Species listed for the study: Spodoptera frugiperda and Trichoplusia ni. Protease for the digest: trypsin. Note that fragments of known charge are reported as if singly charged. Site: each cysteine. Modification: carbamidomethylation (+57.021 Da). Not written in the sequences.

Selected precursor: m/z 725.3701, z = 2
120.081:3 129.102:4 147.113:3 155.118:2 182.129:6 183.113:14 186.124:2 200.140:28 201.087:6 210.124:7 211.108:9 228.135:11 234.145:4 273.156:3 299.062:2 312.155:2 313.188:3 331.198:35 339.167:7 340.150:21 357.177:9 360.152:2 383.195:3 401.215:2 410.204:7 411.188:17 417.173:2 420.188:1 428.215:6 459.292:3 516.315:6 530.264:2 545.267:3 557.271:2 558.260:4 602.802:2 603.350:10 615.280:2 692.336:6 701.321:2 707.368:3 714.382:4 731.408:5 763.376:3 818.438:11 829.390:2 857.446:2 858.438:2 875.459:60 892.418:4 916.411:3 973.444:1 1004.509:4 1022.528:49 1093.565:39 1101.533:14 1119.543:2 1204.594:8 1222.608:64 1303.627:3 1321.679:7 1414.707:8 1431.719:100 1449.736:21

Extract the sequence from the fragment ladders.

Precursor: m/z 725.3701; charge: 2+; neutral mass: 1448.726 Da.

The y-ion series, read from the C-terminus, with a start of 19.018 (water plus a proton):
y1 147.113: +128.095 = K
y2 234.145: +87.032 = S
y3 331.198: +97.053 = P
y4 459.292: +128.094 = K
y5 516.315: +57.023 = G
y6 603.350: +87.035 = S
y7 731.408: +128.058 = Q
y8 818.438: +87.030 = S
y9 875.459: +57.021 = G
y10 1022.528: +147.069 = F
y11 1093.565: +71.037 = A
y12 1222.608: +129.043 = E
y13 1321.679: +99.071 = V
Last y ion to whole peptide (MH+): 128.05 = Q

b ions read from the N-terminal end; the starting point is a proton (1.007):
b2 228.135: +227.128 = tentatively A + R, or L/I + N, or Q + V, order unknown
b3 357.177: +129.042 = E
b4 428.215: +71.038 = A
b? 1119.543: +691.328 = a gap (residues unknown)
b? 1303.627: +184.084 = tentatively P + S, order unknown
How far from the last b ion to MH+ minus water? 128.10 = K

Assigned peptide QVEAFGSQSGKPSK, theoretical mass 1448.726 Da.

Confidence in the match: 99%
Assignments: y1 (147.113), y2 (234.145), y3 (331.198), y4 (459.292), y5 (516.315), y6 (603.350), y7 (731.408), y8 (818.438), y9 (875.459), y10 (1022.528), y11 (1093.565), y12 (1222.608), y13 (1321.679), b2 (228.135), b3 (357.177), b4 (428.215), b11 (1119.543), b13 (1303.627), y1-H2O (129.102), y3-H2O (313.188), y7-NH3 (714.382), y9-H2O (857.446), y9-NH3 (858.438), y10-H2O (1004.509), y12-H2O (1204.594), y12-H2O++ (602.802), b2-H2O (210.124), b2-NH3 (211.108), b3-H2O (339.167), b3-NH3 (340.150), b4-H2O (410.204), b4-NH3 (411.188), b5-H2O (557.271), b5-NH3 (558.260), b6-NH3 (615.280), b7-H2O (701.321), b8-H2O (829.390), b9-H2O (916.411), b10-H2O (973.444), b11-H2O (1101.533), a2 (200.140), p (1449.736), int GK (186.124), int EA (201.087), int SGK (273.156), int GSQS (360.152), int QSGK (401.215), int FGSQ (420.188), Imm-F (120.081)